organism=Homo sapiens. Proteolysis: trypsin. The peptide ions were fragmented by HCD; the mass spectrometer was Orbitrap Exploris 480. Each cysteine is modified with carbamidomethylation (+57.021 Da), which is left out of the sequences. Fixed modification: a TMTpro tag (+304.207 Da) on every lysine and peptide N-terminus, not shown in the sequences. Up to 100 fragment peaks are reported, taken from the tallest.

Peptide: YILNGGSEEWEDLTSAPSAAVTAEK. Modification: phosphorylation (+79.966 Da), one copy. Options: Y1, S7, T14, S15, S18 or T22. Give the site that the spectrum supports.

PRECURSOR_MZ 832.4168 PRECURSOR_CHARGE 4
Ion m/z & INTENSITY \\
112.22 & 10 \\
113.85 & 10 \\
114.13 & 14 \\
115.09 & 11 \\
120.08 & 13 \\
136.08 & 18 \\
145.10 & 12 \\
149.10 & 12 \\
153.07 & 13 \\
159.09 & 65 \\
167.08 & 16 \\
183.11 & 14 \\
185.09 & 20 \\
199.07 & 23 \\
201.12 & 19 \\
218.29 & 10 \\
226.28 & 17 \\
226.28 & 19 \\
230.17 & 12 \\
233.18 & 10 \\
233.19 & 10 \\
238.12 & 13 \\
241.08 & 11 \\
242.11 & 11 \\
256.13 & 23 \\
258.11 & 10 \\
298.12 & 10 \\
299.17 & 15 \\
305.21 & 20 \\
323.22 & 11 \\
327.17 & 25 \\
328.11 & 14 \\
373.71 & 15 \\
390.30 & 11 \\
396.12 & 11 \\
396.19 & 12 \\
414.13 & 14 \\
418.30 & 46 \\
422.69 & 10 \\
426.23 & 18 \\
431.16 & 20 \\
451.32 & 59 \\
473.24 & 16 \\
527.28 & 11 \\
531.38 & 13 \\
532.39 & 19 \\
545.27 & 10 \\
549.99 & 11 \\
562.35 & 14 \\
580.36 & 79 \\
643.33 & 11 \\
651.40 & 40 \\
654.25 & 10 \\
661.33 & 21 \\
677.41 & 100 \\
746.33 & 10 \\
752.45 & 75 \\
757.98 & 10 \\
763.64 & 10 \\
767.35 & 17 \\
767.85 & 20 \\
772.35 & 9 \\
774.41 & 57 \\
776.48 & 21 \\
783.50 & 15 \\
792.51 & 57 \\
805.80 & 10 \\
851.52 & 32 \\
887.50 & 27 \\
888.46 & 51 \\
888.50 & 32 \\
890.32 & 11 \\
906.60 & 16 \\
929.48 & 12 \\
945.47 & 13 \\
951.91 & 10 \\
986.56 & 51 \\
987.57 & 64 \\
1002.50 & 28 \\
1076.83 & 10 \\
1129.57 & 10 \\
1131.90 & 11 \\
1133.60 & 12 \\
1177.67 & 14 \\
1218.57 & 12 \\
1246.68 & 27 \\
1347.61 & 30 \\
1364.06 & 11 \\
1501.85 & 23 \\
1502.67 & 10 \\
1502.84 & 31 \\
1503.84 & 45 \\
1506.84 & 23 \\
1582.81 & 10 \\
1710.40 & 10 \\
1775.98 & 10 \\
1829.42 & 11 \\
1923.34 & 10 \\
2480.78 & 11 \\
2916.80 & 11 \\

Ion evidence (b2 at 661.33, b3 at 774.41 and b6 at 1002.50) fits Y1, not S7. Checked against b3 at 774.41, b6 at 1002.50 and b9 at 1347.61: Y1 fits, no fit for T14. b3 at 774.41, b6 at 1002.50 and b9 at 1347.61 can be matched with the modification on Y1, but not with it on S15. The position is Y1, as in Y[Phospho]ILNGGSEEWEDLTSAPSAAVTAEK.

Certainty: very strong, 99%
Peak assignments: 580.36 = y2, 752.45 = y4, 159.09 = imm W, 451.32 = y1, 774.41 = b3, 888.46 = b4, 651.40 = y3, 851.52 = y5, 1347.61 = b9, 1002.50 = b6, 327.17 = internal APSA, 256.13 = internal SAP, 661.33 = b2, 305.21 = intact tag, 431.16 = internal WED, 426.23 = internal PSAAV, 136.08 = imm Y, 562.35 = y2-H2O, 1177.67 = y9, 238.12 = internal SAP-H2O, 945.47 = b5, 1218.57 = b8, 527.28 = internal PSAAVT